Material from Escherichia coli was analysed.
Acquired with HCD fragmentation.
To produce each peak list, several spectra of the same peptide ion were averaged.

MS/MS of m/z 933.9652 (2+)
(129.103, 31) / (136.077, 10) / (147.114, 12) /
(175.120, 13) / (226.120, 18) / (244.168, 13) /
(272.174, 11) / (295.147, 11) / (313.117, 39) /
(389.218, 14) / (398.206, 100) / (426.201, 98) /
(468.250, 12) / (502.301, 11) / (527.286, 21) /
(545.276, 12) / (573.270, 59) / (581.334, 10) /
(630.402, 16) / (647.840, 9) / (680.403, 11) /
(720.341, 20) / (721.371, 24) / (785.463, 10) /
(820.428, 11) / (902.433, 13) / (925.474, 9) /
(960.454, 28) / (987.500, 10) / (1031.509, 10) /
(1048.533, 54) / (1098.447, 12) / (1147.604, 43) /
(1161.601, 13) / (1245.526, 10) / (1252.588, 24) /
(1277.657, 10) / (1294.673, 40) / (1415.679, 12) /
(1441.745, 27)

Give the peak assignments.
ion	m/z
y1-H2O	129.103
y1	147.114
int FF	295.147
b4	313.117
y3	389.218
a5	398.206
b5	426.201
y4	502.301
a6	545.276
b6	573.270
y5	630.402
y11(2+)	647.840
b7	720.341
y12(2+)	721.371
y9-NH3	1031.509
y9	1048.533
y10	1147.604
y11-NH3	1277.657
y11	1294.673
y12	1441.745

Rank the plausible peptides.
Q[-17.0265]GSGIFFVDSTDKLNQK 0.99

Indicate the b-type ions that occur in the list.
b4, b5, b6 and b7.

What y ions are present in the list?
y1, y3, y4, y5, y9, y10, y11 and y12.